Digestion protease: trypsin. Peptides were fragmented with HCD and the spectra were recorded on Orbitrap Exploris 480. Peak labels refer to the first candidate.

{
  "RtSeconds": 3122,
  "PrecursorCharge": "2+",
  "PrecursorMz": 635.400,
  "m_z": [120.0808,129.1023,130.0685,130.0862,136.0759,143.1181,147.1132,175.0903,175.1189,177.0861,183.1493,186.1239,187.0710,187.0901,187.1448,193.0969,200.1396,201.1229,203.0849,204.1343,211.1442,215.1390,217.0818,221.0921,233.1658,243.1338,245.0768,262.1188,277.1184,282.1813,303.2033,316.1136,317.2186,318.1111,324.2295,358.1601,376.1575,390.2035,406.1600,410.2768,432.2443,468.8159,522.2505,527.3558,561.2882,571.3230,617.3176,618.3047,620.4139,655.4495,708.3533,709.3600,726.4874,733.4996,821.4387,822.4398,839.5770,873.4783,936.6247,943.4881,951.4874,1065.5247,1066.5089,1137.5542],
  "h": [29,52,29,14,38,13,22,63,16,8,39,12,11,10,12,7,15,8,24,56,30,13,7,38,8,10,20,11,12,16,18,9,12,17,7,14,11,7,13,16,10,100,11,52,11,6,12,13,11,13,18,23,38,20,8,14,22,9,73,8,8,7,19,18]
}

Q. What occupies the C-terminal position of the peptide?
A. Lysine (K)

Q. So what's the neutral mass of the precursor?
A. By the relation M = (m/z − 1.00728) × 2, M is 1268.785 Da.

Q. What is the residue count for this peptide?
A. Number of residues: 12.

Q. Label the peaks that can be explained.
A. y9²⁺ 468.8159, y9 936.6247, y2 204.1343, y5 527.3558, y1-H2O 129.1023, imm(Y) 136.0759, b2 221.0921, y7 726.4874, y8 839.5770, y1 147.1132, int. PLAK 410.2768, int. PLA 282.1813, y1-NH3 130.0862, y6 655.4495, y3 317.2186, y2-H2O 186.1239, int. PLAKPI 620.4139, int. IPL 324.2295, a2 193.0969

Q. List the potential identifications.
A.
* YGIPLAKPIIGK [secure]

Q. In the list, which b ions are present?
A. b2.

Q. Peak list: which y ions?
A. y1, y2, y3, y5, y6, y7, y8 and y9.

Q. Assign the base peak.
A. That peak, m/z 468.8159, is y9²⁺: the last 9 residues (PLAKPIIGK), charge 2+.

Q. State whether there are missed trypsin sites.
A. Count: 0.